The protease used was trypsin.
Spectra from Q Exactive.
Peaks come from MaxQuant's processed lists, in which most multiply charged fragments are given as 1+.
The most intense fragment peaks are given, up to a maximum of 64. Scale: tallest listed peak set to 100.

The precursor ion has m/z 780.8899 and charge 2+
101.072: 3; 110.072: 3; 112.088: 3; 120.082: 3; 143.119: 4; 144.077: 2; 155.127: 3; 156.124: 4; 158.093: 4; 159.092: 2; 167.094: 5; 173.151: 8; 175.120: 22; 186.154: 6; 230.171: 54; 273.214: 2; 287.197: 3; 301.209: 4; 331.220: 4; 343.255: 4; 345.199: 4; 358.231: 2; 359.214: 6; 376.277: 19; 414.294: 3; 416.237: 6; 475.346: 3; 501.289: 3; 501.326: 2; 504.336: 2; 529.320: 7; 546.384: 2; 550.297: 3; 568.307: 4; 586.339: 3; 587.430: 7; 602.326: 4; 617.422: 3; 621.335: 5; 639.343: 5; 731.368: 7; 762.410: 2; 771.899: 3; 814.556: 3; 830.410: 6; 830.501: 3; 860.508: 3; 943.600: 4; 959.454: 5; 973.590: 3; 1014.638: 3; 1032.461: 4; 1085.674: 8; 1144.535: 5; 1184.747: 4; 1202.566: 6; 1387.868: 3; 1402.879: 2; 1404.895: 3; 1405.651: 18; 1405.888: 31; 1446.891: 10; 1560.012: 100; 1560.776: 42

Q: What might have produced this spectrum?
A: [TMT6plex]-EGIGEDQ[Deamidated]ANLER - near certain, 99%

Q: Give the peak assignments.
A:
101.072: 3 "unassigned"; 110.072: 3 "unassigned"; 112.088: 3 "immonium R-NH3"; 120.082: 3 "unassigned"; 143.119: 4 "unassigned"; 144.077: 2 "unassigned"; 155.127: 3 "unassigned"; 156.124: 4 "unassigned"; 158.093: 4 "y1-NH3"; 159.092: 2 "unassigned"; 167.094: 5 "unassigned"; 173.151: 8 "unassigned"; 175.120: 22 "y1"; 186.154: 6 "unassigned"; 230.171: 54 "intact tag"; 273.214: 2 "unassigned"; 287.197: 3 "unassigned"; 301.209: 4 "unassigned"; 331.220: 4 "a1"; 343.255: 4 "unassigned"; 345.199: 4 "unassigned"; 358.231: 2 "unassigned"; 359.214: 6 "b1"; 376.277: 19 "unassigned"; 414.294: 3 "unassigned"; 416.237: 6 "b2"; 475.346: 3 "unassigned"; 501.289: 3 "unassigned"; 501.326: 2 "a3"; 504.336: 2 "unassigned"; 529.320: 7 "b3"; 546.384: 2 "unassigned"; 550.297: 3 "unassigned"; 568.307: 4 "unassigned"; 586.339: 3 "b4"; 587.430: 7 "unassigned"; 602.326: 4 "y5"; 617.422: 3 "unassigned"; 621.335: 5 "unassigned"; 639.343: 5 "unassigned"; 731.368: 7 "y6"; 762.410: 2 "unassigned"; 771.899: 3 "unassigned"; 814.556: 3 "unassigned"; 830.410: 6 "b6"; 830.501: 3 "unassigned"; 860.508: 3 "unassigned"; 943.600: 4 "unassigned"; 959.454: 5 "b7"; 973.590: 3 "unassigned"; 1014.638: 3 "unassigned"; 1032.461: 4 "y9"; 1085.674: 8 "unassigned"; 1144.535: 5 "b9"; 1184.747: 4 "unassigned"; 1202.566: 6 "y11"; 1387.868: 3 "unassigned"; 1402.879: 2 "unassigned"; 1404.895: 3 "unassigned"; 1405.651: 18 "unassigned"; 1405.888: 31 "unassigned"; 1446.891: 10 "unassigned"; 1560.012: 100 "unassigned"; 1560.776: 42 "p"

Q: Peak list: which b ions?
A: b1, b2, b3, b4, b6, b7 and b9.

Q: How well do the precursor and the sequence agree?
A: The expected m/z is 780.8888, making the error +1.4 ppm.

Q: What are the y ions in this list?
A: y1, y5, y6, y9 and y11.

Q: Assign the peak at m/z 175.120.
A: m/z 175.120 corresponds to y1, i.e. the last residue (R), charge 1+.